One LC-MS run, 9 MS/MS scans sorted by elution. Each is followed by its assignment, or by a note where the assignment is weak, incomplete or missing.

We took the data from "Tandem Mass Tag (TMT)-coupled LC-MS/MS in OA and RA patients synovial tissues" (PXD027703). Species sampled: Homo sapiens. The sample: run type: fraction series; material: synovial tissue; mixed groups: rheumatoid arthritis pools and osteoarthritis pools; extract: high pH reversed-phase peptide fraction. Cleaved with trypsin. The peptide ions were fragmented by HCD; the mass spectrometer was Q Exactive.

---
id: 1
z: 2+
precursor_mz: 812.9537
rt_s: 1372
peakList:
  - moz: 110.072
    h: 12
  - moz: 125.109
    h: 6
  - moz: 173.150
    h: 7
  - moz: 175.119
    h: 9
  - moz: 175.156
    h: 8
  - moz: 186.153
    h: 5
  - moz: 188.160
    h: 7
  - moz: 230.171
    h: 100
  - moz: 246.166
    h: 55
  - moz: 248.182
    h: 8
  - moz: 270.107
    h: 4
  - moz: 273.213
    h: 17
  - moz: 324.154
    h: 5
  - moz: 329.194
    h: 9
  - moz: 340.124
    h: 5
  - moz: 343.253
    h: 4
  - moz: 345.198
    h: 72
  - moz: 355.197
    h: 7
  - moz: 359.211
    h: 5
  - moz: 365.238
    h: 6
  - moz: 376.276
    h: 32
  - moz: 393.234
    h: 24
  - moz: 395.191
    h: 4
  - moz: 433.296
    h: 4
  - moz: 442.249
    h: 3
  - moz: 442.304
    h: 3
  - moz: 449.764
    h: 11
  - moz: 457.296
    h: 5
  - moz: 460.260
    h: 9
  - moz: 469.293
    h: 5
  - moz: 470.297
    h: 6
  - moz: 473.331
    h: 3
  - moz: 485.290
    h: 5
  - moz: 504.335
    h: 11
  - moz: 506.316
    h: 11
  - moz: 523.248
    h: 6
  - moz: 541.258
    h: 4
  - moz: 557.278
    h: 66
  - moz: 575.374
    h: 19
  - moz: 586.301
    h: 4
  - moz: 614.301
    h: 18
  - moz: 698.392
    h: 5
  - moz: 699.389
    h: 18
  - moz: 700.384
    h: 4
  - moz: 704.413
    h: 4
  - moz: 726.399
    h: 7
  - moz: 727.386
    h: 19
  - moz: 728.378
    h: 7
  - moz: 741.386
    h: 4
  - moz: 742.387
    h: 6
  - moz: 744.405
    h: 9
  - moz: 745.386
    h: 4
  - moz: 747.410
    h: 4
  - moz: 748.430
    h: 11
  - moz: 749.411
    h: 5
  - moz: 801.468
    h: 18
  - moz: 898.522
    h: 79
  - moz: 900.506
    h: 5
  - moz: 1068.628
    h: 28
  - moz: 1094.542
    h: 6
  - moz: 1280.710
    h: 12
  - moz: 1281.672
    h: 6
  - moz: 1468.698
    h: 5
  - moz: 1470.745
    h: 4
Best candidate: [+229.1629]-DPN[+0.9840]GLPPEAQK[+229.1629]
Confidence: very high
Monoisotopic mass: 1623.8874 Da; Precursor error: +3.4 ppm; Cleavages seen: 10 of 10; Precursor neutral mass: 1623.893 Da
Assignments: 230.17 = cleaved tag; 270.11 = int. PN[+0.9840]G; 324.15 = int. PPE; 345.20 = b(1); 376.28 = y(1); 395.19 = int. PPEA; 442.25 = b(2); 449.76 = y(6)++; 504.34 = y(2); 557.28 = b(3); 575.37 = y(3); 586.30 = a(4); 614.30 = b(4); 699.39 = a(5); 704.41 = y(4); 727.39 = b(5); 801.47 = y(5); 898.52 = y(6); 1068.63 = y(8); 1280.71 = y(10)

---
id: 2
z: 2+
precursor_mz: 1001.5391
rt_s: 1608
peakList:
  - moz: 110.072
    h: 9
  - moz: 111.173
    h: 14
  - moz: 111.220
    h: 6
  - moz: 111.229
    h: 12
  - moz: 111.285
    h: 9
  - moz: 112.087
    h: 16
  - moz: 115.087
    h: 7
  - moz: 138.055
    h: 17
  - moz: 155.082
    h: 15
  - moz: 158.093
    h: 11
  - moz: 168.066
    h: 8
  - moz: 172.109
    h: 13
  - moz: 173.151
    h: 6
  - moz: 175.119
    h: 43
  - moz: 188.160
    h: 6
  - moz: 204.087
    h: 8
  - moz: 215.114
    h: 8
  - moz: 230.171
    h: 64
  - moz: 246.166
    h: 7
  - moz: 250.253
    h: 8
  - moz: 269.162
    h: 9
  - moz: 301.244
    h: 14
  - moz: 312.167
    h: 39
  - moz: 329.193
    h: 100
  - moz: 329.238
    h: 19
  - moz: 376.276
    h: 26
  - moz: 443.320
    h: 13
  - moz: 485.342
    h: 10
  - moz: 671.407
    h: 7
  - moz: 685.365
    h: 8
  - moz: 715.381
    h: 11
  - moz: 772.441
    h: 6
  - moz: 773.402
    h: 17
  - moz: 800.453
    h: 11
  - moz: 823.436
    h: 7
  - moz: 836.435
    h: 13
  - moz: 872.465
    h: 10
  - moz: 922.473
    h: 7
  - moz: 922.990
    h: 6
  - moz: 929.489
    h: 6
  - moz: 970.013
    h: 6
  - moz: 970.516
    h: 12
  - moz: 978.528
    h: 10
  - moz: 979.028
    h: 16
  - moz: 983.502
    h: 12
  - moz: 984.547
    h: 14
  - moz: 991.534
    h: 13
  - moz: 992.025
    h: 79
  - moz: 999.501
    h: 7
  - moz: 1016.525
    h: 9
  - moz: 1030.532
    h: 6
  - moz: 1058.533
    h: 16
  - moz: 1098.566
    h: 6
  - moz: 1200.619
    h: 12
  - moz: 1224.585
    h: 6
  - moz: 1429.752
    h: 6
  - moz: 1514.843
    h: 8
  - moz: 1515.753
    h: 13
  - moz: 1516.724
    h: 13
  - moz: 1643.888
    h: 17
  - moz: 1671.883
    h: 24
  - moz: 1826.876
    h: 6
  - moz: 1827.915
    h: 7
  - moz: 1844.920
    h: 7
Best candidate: [+229.1629]-VRGEESEVTVGGLEPGR picked at isotope +2
Confidence: very high
Monoisotopic mass: 1999.0537 Da; Cleavages seen: 9 of 16; Precursor neutral mass: 2001.064 Da (M+2 peak)
Assignments: 112.09 = imm(R-NH3); 155.08 = int. PG; 158.09 = y(1)-NH3; 175.12 = y(1); 215.11 = y(2)-NH3; 230.17 = cleaved tag; 301.24 = a(1); 312.17 = y(3)-NH3; 329.19 = y(3); 329.24 = b(1); 485.34 = b(2); 671.41 = b(4); 685.37 = y(7); 715.38 = b(12)++; 800.45 = b(5); 836.44 = b(14)++; 984.55 = y(10); 991.53 = precursor-H2O++; 992.03 = precursor-NH3++; 999.50 = b(7)-NH3; 1016.53 = b(7); 1098.57 = b(8)-NH3; 1200.62 = y(12); 1429.75 = b(12); 1515.75 = y(15); 1643.89 = a(14); 1671.88 = b(14)

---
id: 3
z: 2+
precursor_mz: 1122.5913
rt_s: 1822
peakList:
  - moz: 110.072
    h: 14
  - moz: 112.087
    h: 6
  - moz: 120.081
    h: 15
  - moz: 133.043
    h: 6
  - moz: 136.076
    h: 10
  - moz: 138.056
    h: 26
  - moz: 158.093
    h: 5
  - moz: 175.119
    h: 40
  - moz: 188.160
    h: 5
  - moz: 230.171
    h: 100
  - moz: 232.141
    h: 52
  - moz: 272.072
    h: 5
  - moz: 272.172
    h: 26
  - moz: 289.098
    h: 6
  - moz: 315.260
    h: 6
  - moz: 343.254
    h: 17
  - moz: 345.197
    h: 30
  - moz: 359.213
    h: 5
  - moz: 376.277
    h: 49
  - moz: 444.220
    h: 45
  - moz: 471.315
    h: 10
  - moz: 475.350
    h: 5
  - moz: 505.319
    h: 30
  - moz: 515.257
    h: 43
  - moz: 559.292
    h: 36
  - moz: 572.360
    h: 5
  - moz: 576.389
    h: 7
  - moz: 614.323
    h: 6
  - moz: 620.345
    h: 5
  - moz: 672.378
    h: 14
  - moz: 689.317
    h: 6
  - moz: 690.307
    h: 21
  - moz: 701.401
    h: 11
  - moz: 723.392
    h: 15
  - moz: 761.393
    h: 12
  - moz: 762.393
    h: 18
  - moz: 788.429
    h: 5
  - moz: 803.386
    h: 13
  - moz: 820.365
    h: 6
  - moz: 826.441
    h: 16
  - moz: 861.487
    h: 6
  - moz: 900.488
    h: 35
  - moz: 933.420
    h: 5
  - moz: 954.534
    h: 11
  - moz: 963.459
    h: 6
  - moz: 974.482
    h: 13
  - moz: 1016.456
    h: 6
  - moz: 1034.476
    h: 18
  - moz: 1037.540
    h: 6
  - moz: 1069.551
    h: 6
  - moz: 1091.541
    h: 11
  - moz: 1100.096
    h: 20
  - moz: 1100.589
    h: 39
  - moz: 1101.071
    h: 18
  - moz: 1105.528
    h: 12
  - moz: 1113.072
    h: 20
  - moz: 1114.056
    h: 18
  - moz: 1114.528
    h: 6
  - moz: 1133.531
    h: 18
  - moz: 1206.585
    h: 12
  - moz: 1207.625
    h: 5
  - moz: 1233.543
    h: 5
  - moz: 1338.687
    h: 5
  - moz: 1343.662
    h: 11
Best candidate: [+229.1629]-LQTESGEYSRQLDEK[+229.1629] picked at isotope +3
Confidence: high
Also possible: [+229.1629]-LQTESGEYSRQ[+0.9840]LDEK[+229.1629] picked at isotope +2 - very low
The extra dalton could be deamidation or an isotope peak.
Monoisotopic mass: 2240.1690 Da; Cleavages seen: 9 of 14; Precursor neutral mass: 2243.168 Da (M+3 peak)
Assignments under the best match: 112.09 = imm(R-NH3); 136.08 = imm(Y); 230.17 = cleaved tag; 315.26 = a(1); 343.25 = b(1); 376.28 = y(1); 471.32 = b(2); 505.32 = y(2); 572.36 = b(3); 620.35 = y(3); 701.40 = b(4); 788.43 = b(5); 861.49 = y(5); 1206.59 = b(9)-H2O

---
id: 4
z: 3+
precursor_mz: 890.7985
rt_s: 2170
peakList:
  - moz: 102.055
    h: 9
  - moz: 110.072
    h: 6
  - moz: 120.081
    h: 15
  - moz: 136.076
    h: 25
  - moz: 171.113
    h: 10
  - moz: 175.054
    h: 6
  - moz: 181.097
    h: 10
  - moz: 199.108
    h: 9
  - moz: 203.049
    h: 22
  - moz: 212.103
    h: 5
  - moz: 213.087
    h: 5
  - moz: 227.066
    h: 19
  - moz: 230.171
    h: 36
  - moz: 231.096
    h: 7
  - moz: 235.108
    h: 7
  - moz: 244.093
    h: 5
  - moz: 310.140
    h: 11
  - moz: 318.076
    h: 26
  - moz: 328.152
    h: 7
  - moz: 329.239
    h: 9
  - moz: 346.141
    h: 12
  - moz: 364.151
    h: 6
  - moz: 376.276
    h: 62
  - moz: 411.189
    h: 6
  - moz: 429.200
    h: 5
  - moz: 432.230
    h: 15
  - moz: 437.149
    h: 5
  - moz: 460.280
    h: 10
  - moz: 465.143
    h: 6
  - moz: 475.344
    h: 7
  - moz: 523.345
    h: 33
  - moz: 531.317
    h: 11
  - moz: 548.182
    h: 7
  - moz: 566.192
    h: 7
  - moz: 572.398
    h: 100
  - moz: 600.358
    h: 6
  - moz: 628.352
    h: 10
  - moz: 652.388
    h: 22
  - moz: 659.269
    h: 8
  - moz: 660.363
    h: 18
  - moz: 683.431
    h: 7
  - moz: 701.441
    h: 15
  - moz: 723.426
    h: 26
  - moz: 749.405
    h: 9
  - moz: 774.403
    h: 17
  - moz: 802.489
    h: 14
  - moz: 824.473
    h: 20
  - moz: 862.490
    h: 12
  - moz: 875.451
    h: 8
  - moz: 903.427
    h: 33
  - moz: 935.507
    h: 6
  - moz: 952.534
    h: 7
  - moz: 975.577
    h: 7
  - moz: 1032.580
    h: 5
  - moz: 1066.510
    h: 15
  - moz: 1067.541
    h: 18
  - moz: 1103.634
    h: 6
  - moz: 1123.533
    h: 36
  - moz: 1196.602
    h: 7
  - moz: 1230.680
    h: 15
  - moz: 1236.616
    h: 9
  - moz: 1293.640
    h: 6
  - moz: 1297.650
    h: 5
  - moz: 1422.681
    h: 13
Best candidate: [+229.1629]-VMAENEYGIGEP[+15.9949]TETTEPVK[+229.1629] picked at isotope +2
Confidence: high
Monoisotopic mass: 2667.3355 Da; Cleavages seen: 16 of 19; Precursor neutral mass: 2669.374 Da (M+2 peak)
Assignments: 102.06 = imm(E); 136.08 = imm(Y); 171.11 = int. GI; 213.09 = int. TE-H2O; 230.17 = cleaved tag; 231.10 = int. TE; 244.09 = int. EN; 310.14 = int. TEP-H2O; 328.15 = int. TEP; 329.24 = b(1); 376.28 = y(1); 429.20 = int. TTEP; 460.28 = b(2); 475.34 = y(2); 531.32 = b(3); 572.40 = y(3); 660.36 = b(4); 683.43 = y(4)-H2O; 701.44 = y(4); 774.40 = b(5); 802.49 = y(5); 1032.58 = y(7); 1066.51 = b(7); 1123.53 = b(8); 1236.62 = b(9); 1293.64 = b(10); 1422.68 = b(11)

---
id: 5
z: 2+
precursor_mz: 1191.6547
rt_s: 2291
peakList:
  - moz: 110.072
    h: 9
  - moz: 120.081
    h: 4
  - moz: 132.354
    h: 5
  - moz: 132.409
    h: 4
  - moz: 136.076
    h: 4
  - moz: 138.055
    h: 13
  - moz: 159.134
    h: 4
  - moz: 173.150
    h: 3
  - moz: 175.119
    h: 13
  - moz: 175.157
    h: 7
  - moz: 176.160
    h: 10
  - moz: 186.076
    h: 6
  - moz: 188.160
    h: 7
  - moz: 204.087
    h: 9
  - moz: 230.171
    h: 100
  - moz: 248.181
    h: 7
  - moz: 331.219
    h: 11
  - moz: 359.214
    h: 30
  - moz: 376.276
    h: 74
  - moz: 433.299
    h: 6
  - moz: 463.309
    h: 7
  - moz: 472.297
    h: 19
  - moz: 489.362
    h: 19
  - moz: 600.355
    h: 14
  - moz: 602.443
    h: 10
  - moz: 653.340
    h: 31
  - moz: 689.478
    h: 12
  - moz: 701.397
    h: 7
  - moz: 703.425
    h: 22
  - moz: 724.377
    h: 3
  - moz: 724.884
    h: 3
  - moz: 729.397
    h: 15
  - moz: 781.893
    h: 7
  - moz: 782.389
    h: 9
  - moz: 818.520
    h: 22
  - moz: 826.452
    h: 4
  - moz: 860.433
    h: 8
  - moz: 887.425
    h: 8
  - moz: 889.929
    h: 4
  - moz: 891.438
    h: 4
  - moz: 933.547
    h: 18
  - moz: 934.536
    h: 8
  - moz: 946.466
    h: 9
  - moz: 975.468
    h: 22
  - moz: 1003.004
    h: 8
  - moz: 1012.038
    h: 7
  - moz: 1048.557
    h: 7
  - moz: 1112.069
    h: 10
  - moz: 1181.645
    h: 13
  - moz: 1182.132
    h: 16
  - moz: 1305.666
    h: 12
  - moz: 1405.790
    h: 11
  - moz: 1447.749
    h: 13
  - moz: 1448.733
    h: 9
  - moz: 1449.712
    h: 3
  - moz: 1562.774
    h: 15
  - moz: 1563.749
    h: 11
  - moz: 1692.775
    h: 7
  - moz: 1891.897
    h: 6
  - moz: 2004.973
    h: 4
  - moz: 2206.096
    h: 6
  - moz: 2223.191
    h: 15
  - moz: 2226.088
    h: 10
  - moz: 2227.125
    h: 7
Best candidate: [+229.1629]-ELQEMDK[+229.1629]DDESLIK[+229.1629] picked at isotope +2
Confidence: very high
Monoisotopic mass: 2379.2812 Da; Cleavages seen: 13 of 13; Precursor neutral mass: 2381.295 Da (M+2 peak)
Assignments: 230.17 = cleaved tag; 331.22 = a(1); 359.21 = b(1); 376.28 = y(1); 472.30 = b(2); 489.36 = y(2); 600.36 = b(3); 602.44 = y(3); 689.48 = y(4); 703.43 = y(8)++; 724.38 = b(8)++; 724.88 = b(8)++ 13C; 729.40 = b(4); 781.89 = b(9)++; 782.39 = b(9)++ 13C; 818.52 = y(5); 826.45 = y(10)++; 860.43 = b(5); 889.93 = b(11)++; 933.55 = y(6); 946.47 = b(12)++; 975.47 = b(6); 1003.00 = b(13)++; 1048.56 = y(7); 1181.65 = precursor-H2O++; 1182.13 = precursor-NH3++; 1447.75 = b(8); 1562.77 = b(9)

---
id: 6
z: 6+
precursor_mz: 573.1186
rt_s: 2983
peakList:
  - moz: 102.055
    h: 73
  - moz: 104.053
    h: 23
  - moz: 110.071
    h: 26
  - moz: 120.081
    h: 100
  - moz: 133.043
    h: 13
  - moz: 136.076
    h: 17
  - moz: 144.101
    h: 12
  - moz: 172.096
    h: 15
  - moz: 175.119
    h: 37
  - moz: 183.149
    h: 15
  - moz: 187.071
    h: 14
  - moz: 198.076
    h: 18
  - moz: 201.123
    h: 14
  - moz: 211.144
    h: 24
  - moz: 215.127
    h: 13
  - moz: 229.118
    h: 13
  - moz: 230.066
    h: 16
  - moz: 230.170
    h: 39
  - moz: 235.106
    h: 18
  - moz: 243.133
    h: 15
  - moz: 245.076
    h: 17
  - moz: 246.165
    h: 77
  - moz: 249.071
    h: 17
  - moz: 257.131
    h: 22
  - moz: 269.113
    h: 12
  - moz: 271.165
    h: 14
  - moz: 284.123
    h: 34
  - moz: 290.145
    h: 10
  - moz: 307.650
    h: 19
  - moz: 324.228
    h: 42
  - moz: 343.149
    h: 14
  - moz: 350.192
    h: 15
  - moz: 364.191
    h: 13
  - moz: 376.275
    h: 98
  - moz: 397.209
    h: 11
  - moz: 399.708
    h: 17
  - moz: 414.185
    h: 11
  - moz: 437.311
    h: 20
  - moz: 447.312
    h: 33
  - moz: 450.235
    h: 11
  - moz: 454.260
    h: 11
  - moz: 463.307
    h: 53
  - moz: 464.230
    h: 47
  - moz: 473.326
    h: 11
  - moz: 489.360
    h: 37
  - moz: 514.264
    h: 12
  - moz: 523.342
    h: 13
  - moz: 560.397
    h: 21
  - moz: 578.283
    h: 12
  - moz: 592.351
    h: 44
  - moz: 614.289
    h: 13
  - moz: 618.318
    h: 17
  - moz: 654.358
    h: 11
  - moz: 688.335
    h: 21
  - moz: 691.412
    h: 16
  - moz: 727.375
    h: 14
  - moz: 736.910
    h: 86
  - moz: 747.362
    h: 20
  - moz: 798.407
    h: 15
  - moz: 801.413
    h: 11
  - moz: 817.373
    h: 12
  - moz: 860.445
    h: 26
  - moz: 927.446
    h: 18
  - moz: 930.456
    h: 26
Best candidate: [+229.1629]-SHC[+57.0215]IAEVENDEMPADLPSLAADFVESK[+229.1629] picked at isotope +1
Confidence: moderate
Also possible: [+229.1629]-SHC[+57.0215]IAEVEN[+0.9840]DEMPADLPSLAADFVESK[+229.1629] - very low
The extra dalton could be deamidation or an isotope peak.
Precursor neutral mass: 3432.668 Da (M+1 peak)
Assignments under the best match: 102.06 = imm(E); 104.05 = imm(M); 110.07 = imm(H); 120.08 = imm(F); 133.04 = imm(C(cam)); 230.17 = cleaved tag; 284.12 = int. PAD; 307.65 = b(3)++; 364.19 = b(4)++; 376.28 = y(1); 397.21 = int. PADL; 399.71 = b(5)++; 454.26 = b(2); 463.31 = y(2); 464.23 = b(6)++; 578.28 = b(8)++; 592.35 = y(3); 614.29 = b(3); 691.41 = y(4); 727.38 = b(4); 798.41 = b(5); 927.45 = b(6)

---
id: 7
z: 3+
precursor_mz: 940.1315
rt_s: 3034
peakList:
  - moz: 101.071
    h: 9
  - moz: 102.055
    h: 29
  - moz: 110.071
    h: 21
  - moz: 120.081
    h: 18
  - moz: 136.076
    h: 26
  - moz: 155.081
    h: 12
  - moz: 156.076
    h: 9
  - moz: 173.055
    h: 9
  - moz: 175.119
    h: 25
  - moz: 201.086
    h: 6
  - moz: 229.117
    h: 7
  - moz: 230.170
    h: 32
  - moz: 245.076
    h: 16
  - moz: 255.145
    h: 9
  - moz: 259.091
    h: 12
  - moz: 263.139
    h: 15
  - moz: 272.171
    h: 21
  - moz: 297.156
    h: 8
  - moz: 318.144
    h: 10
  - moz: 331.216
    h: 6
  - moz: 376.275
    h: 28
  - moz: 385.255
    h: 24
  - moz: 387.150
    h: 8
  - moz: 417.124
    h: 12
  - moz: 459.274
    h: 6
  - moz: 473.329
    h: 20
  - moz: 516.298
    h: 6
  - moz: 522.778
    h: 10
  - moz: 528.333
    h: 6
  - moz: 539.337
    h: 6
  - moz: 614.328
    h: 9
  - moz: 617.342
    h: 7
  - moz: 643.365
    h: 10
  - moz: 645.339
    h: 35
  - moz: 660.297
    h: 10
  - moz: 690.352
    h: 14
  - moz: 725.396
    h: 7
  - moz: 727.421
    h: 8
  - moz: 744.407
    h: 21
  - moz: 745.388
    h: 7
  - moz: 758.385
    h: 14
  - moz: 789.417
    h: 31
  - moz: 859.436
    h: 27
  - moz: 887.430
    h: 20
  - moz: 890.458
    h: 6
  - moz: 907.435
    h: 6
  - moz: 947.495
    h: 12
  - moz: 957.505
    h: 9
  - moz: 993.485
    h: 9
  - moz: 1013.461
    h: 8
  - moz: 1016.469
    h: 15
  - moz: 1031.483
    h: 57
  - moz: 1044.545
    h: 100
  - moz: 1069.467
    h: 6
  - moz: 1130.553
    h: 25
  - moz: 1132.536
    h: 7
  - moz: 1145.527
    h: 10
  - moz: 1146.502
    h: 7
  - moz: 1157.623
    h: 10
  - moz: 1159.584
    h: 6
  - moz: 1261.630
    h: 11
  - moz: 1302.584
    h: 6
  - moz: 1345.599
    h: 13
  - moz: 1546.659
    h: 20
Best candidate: [+229.1629]-TGAGEVN[+0.9840]GDVGDEDLLPGYLNDIPR picked at isotope +2
Confidence: high
Monoisotopic mass: 2815.3715 Da; Cleavages seen: 18 of 24; Precursor neutral mass: 2817.373 Da (M+2 peak)
Assignments: 102.06 = imm(E); 136.08 = imm(Y); 155.08 = int. PG; 173.06 = int. N[+0.9840]G; 175.12 = y(1); 229.12 = int. EV; 230.17 = cleaved tag; 245.08 = int. DE; 255.15 = y(2)-NH3; 272.17 = y(2); 318.14 = int. PGY; 331.22 = b(1); 385.26 = y(3); 387.15 = int. VN[+0.9840]GD; 417.12 = int. GDED; 459.27 = b(3); 516.30 = b(4); 522.78 = y(9)++; 614.33 = y(5); 617.34 = a(5); 645.34 = b(5); 660.30 = int. PGYLND; 744.41 = b(6); 859.44 = b(7); 890.46 = y(7); 947.50 = y(8); 1013.46 = b(9)-H2O; 1031.48 = b(9); 1044.55 = y(9); 1130.55 = b(10); 1157.62 = y(10); 1302.58 = b(12); 1546.66 = b(14)

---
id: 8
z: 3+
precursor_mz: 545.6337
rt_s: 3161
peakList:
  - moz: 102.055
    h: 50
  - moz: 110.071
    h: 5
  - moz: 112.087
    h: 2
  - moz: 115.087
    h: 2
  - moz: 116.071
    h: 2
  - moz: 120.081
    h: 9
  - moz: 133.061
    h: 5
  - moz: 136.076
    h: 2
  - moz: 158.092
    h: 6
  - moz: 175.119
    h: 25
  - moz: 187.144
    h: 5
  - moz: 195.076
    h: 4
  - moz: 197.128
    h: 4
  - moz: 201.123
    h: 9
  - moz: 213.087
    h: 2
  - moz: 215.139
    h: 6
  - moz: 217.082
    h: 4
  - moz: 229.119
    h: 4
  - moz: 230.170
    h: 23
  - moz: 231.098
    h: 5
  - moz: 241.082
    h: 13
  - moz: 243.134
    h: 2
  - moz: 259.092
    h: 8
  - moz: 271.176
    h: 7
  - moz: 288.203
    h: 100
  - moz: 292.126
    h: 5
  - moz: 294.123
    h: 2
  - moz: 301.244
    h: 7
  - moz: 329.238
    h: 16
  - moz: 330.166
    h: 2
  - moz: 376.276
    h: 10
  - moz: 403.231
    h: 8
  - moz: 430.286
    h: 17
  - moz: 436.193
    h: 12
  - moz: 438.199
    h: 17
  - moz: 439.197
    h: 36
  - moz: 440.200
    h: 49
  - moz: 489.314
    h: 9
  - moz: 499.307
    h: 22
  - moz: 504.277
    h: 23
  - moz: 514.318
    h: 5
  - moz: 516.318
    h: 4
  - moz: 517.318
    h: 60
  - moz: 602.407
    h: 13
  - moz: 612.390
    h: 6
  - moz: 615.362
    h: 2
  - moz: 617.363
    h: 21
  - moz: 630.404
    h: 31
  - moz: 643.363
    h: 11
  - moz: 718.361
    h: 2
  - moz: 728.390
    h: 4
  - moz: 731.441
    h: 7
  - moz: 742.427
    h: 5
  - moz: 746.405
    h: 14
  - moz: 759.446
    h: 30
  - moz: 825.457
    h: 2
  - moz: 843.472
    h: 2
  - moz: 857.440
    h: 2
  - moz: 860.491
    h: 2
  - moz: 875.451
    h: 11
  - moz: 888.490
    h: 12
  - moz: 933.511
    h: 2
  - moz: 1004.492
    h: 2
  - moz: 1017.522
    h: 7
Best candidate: [+229.1629]-VTSLEEELTDLR picked at isotope +1
Confidence: very high
Monoisotopic mass: 1632.8773 Da; Cleavages seen: 11 of 11; Precursor neutral mass: 1633.879 Da (M+1 peak)
Assignments: 102.06 = imm(E); 112.09 = imm(R-NH3); 158.09 = y(1)-NH3; 175.12 = y(1); 187.14 = int. LT-CO; 197.13 = int. LT-H2O; 201.12 = int. SL; 215.14 = int. LT; 217.08 = int. TD; 229.12 = int. DL; 230.17 = cleaved tag; 231.10 = int. EE-CO; 241.08 = int. EE-H2O; 243.13 = int. LE; 259.09 = int. EE; 271.18 = y(2)-NH3; 288.20 = y(2); 301.24 = a(1); 329.24 = b(1); 330.17 = int. SLE; 403.23 = y(3); 430.29 = b(2); 499.31 = b(3)-H2O; 504.28 = y(4); 517.32 = b(3); 602.41 = a(4); 612.39 = b(4)-H2O; 617.36 = y(5); 630.40 = b(4); 728.39 = y(6)-H2O; 746.41 = y(6); 759.45 = b(5); 857.44 = y(7)-H2O; 860.49 = a(6); 875.45 = y(7); 888.49 = b(6); 1004.49 = y(8); 1017.52 = b(7)

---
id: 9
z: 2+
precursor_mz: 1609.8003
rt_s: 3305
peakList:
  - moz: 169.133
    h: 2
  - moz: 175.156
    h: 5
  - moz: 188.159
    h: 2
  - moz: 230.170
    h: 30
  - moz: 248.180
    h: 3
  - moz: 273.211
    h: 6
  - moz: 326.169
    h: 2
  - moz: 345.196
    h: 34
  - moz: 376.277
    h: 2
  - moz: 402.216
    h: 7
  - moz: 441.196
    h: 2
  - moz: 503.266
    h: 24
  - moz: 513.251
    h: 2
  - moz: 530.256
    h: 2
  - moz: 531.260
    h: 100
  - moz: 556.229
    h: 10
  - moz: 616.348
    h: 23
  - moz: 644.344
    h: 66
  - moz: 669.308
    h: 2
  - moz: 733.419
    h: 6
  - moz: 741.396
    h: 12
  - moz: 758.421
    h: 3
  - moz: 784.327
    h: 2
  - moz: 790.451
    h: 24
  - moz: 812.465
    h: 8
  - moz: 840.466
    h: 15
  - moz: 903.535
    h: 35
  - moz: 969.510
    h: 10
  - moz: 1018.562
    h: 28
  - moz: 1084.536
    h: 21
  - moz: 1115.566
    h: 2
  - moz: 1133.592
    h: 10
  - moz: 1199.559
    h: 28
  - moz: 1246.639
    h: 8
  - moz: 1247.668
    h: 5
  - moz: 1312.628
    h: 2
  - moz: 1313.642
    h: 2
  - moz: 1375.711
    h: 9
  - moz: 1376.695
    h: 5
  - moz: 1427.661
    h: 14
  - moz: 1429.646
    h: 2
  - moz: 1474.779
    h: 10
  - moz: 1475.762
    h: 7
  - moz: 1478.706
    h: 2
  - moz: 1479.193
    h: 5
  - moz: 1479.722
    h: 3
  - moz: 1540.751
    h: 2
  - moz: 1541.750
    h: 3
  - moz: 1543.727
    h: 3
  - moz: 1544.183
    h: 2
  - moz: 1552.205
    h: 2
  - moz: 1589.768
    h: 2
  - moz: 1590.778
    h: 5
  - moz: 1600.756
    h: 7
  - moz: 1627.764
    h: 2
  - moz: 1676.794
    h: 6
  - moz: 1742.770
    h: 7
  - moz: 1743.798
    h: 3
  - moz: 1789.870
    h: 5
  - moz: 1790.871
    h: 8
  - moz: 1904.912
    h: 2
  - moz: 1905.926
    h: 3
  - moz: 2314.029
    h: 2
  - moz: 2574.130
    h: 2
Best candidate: [+229.1629]-DGELPVEDDIDLSDVELDDLGK[+229.1629]DEL picked at isotope +2
Confidence: very high
Monoisotopic mass: 3215.5862 Da; Cleavages seen: 21 of 24; Precursor neutral mass: 3217.586 Da (M+2 peak)
Assignments: 230.17 = cleaved tag; 326.17 = int. PVE; 345.20 = b(1); 402.22 = b(2); 441.20 = int. PVED; 503.27 = a(3); 513.25 = b(3)-H2O; 531.26 = b(3); 616.35 = a(4); 644.34 = b(4); 669.31 = int. PVEDDI; 733.42 = y(4); 741.40 = b(5); 790.45 = y(5); 812.47 = a(6); 840.47 = b(6); 903.54 = y(6); 969.51 = b(7); 1018.56 = y(7); 1084.54 = b(8); 1115.57 = y(8)-H2O; 1133.59 = y(8); 1199.56 = b(9); 1312.63 = b(10); 1313.64 = b(10) 13C; 1375.71 = y(10); 1427.66 = b(11); 1474.78 = y(11); 1478.71 = b(23)++; 1540.75 = b(12); 1541.75 = b(12) 13C; 1627.76 = b(13); 2314.03 = b(19)